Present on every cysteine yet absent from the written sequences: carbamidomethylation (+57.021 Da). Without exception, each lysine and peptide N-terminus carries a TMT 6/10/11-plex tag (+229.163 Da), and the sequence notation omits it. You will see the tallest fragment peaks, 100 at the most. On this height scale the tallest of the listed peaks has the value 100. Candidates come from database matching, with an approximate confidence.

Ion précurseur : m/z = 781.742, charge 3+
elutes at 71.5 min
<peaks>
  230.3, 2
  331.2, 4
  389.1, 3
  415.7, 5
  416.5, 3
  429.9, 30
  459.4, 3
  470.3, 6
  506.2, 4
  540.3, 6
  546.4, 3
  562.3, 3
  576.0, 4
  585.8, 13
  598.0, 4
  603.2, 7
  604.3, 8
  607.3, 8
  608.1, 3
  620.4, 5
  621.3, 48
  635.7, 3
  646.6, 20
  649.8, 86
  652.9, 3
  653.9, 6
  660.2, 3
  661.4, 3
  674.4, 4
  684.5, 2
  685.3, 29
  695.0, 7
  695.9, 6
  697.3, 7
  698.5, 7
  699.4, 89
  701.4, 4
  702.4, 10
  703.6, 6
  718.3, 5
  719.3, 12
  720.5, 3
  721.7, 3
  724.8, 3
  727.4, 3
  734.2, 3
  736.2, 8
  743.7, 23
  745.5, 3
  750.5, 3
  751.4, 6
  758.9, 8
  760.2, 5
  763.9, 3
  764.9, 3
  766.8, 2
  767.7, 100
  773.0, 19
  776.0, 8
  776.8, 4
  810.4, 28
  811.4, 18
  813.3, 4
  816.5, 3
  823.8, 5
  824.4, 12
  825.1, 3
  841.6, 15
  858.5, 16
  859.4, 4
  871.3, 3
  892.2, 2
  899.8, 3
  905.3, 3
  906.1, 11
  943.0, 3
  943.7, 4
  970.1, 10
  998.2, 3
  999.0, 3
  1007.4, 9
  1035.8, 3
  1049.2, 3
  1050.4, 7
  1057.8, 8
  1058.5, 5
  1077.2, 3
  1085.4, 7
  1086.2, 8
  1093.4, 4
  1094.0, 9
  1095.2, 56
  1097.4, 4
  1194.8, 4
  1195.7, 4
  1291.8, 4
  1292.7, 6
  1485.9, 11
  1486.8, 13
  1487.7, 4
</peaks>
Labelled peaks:
mz,ion
697.3,y_5
810.4,y_6 +L
1097.4,y_9 +TAD
598.0,y_10^2+ +P
646.6,y_11^2+ +P
695.0,y_12^2+ +P
1485.9,y_13 +P
743.7,y_13^2+
943.0,y_17^2+
1007.4,y_18^2+ +Q
331.2,b_1 +T
459.4,b_2 +Q
546.4,b_3 +S
603.2,b_4 +G
702.4,b_5 +V
858.5,b_6 +R
429.9,b_6^2+
767.7,b_13^2+
824.4,b_14^2+ +L
684.5,b_5-H2O
685.3,b_5-NH3
776.0,prec-H2O^3+
811.4,y_6 13C
859.4,b_6 13C
Possible identities:
1. TQSGVRPPPPTADLYQCAR: 99%
Modifications: only the fixed ones; Formula: C98[13C]4H164N29[15N]O31S; Explained intensity: 36%; Cleavages seen: 12 of 18; Protein: Transcriptional repressor protein-related (PAPYR_7860, A0ABQ8UC19); Residues: 480-498; Taxon: Paratrimastix pyriformis; Observed mass: 2342.204 Da

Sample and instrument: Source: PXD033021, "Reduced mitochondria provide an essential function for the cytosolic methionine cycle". The origin of the sample is Paratrimastix pyriformis. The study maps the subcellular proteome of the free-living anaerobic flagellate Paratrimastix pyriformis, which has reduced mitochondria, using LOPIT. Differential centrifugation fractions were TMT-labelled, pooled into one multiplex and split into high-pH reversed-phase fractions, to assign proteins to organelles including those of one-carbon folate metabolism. Sample conditions: material: cells; tmt channels: differential centrifugation subcellular fractions (LOPIT). Protein cleavage by trypsin. Acquired on Orbitrap Fusion with CID. Fragment masses are of low resolution, good to about 0.5 m/z.